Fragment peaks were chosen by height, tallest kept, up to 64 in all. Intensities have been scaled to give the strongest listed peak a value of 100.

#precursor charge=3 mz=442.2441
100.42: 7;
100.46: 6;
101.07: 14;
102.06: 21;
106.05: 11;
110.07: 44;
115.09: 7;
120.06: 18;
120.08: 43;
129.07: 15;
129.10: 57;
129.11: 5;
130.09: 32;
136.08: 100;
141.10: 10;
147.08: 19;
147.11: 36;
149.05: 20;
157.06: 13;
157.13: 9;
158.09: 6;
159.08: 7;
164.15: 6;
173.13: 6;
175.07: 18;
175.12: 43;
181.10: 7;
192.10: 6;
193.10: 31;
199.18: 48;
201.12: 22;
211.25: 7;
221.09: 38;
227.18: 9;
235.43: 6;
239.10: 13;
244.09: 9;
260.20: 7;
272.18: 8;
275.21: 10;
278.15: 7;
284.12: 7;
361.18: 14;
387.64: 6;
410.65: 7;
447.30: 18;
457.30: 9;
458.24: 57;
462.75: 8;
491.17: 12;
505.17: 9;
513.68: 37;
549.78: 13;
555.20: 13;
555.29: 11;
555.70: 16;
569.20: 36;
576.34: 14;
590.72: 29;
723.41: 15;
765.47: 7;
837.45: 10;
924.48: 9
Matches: {"LLSSSNFEATKK": "99%"}
PTMs: none | Intensity explained: 30% | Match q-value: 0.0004 | Protein: Cytochrome b-c1 complex subunit 1, mitochondrial (COR1, P07256) | Residues: 131-142 | Specificity: one end was not made by the enzyme
Interpreted peaks: [(102.06, "imm(E)"), (120.08, "imm(F)"), (129.10, "y1-H2O"), (130.09, "y1-NH3"), (147.11, "y1"), (199.18, "a2"), (227.18, "b2"), (275.21, "y2"), (447.30, "y4"), (462.75, "y8++"), (549.78, "y10++"), (576.34, "y5"), (723.41, "y6"), (837.45, "y7"), (924.48, "y8")]

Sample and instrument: This sample is of Saccharomyces cerevisiae origin. Sample conditions: material: mitochondria; genotype: fmp40 deletion; method: Orbitrap Exploris 480, DDA positive mode. The digestion used trypsin. Fragmented by HCD.